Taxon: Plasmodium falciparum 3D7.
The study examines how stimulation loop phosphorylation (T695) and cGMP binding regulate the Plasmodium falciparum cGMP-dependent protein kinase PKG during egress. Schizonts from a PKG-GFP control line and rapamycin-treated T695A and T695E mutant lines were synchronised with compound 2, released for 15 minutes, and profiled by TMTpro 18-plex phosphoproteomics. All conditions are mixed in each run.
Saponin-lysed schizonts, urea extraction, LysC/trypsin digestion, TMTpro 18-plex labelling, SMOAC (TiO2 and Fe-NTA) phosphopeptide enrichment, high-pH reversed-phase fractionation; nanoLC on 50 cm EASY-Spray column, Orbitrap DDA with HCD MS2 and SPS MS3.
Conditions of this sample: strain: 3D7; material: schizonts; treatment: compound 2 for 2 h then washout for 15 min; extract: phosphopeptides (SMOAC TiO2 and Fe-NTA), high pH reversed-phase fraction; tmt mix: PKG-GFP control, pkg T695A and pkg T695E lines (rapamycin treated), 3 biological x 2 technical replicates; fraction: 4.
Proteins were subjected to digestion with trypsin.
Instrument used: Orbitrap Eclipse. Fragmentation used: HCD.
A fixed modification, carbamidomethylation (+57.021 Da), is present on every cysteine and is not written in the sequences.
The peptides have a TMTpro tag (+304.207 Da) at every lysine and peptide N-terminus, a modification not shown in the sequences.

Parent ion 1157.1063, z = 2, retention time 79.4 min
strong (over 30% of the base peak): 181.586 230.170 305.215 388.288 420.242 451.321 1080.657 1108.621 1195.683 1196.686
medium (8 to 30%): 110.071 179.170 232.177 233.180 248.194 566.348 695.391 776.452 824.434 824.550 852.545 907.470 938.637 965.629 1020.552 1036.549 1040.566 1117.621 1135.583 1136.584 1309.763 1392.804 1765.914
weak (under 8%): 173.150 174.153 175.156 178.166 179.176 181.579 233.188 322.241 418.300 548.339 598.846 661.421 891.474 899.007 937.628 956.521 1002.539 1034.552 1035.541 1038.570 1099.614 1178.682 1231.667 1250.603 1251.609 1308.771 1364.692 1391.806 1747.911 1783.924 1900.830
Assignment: DKLDDLT(+79.97)EEDK (very high, 99%)
Elemental formula: C78[13C]21H165N16[15N]6O37P; Share of listed intensity explained: 53%; From protein: DUF726-domain-containing protein (PF3D7_1205900, Q8I5Y6); Protein's organism: Plasmodium falciparum; Precursor neutral mass: 2312.198 Da; Order not fixed by the main ion series: none
Fragment annotation:
mz,ion
305.22,cleaved tag
420.24,b1
451.32,y1
548.34,y2-H2O
566.35,y2
661.42,int(KLD)
695.39,y3
776.45,int(KLDD)
824.43,y4
824.55,a2
852.55,b2
907.47,y5-H3PO4
937.63,a3
965.63,b3
1020.55,y6-H3PO4
1080.66,b4
1135.58,y7-H3PO4
1195.68,b5
1196.69,b5 isotope
1250.60,y8-H3PO4
1251.61,y8-H3PO4 isotope
1308.77,b6
1309.76,b6 isotope
1391.81,b7-H3PO4